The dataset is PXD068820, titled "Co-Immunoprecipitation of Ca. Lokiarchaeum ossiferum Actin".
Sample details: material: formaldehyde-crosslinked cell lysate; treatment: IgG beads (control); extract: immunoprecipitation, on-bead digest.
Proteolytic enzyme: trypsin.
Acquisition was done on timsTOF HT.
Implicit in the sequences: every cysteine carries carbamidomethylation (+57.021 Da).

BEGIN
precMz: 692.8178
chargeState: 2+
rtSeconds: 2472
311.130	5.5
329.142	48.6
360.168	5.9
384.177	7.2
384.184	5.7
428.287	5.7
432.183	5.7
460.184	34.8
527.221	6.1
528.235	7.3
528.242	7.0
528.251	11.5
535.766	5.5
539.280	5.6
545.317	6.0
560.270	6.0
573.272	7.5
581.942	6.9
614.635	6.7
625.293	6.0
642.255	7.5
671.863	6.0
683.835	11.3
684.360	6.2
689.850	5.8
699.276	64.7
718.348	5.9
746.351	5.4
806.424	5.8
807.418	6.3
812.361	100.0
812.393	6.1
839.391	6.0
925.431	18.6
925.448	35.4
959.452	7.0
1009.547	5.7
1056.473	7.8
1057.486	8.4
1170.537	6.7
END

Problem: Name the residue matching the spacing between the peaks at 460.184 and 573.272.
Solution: The separation is 113.088, consistent with leucine or isoleucine (L/I) at residue mass 113.084.

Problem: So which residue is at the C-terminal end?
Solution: The residue is lysine (K).

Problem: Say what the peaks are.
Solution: [(527.221, "y4"), (642.255, "y5"), (699.276, "y6"), (812.361, "y7"), (925.448, "y8"), (1056.473, "y9"), (1170.537, "y10"), (329.142, "b3"), (460.184, "b4"), (573.272, "b5"), (311.130, "b3-H2O"), (1057.486, "y9 M+1")]

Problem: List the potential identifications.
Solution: DVNMIIGN(deam)GYCK - 0.98

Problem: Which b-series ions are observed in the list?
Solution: b3, b4 and b5.

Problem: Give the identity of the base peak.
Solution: Identity of m/z 812.361: y7 - the last 7 residues (IGNGYCK), charge 1+.

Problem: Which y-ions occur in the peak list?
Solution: y4, y5, y6, y7, y8, y9 and y10.